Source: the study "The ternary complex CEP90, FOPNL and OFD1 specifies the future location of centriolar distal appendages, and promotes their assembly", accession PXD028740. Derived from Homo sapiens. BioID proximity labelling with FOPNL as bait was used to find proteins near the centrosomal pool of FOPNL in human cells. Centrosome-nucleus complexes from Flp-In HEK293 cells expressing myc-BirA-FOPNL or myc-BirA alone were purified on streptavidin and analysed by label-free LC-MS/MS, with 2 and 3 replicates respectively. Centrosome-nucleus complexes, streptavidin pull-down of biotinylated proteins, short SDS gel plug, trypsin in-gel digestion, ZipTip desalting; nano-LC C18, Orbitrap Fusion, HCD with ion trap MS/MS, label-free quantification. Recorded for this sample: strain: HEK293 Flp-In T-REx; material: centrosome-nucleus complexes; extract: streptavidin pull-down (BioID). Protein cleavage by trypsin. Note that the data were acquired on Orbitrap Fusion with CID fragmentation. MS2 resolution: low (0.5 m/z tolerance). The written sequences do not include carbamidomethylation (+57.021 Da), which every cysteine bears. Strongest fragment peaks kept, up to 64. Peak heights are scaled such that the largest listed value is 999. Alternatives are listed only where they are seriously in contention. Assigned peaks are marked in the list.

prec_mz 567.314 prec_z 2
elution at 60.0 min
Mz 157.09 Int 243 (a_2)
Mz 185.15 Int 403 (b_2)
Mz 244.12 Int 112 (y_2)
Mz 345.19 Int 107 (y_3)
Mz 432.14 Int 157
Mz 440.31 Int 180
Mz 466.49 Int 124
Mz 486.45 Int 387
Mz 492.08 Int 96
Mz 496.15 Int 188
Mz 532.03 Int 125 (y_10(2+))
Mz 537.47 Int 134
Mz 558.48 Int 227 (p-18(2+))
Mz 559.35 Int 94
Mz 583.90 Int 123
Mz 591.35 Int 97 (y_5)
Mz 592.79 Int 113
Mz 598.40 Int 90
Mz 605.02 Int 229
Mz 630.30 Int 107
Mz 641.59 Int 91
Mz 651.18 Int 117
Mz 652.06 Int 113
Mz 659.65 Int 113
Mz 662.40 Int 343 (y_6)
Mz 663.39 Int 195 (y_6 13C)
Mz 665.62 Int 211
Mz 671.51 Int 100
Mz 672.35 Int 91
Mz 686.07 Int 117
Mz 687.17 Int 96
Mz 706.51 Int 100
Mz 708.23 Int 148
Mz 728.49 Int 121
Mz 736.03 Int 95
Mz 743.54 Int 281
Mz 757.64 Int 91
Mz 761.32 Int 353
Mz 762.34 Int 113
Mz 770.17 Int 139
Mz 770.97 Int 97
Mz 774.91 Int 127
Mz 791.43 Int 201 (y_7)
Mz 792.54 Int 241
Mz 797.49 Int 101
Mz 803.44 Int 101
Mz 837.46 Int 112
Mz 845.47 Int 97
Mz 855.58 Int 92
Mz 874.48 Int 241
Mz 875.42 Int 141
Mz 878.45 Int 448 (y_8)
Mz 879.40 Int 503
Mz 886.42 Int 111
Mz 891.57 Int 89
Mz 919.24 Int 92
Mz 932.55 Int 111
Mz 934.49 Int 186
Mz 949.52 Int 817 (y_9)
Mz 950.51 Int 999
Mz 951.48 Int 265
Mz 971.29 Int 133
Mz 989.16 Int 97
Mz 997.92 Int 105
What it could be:
1) ALASEAVFTPK (confident)
Chemical formula: C52H84N12O16 | Cleavages seen: 8 of 10 | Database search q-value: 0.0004 | Observed mass: 1132.613 Da | Cleavage: one end was not made by the enzyme | Residues the ladder does not order: V7-F8, P10-K11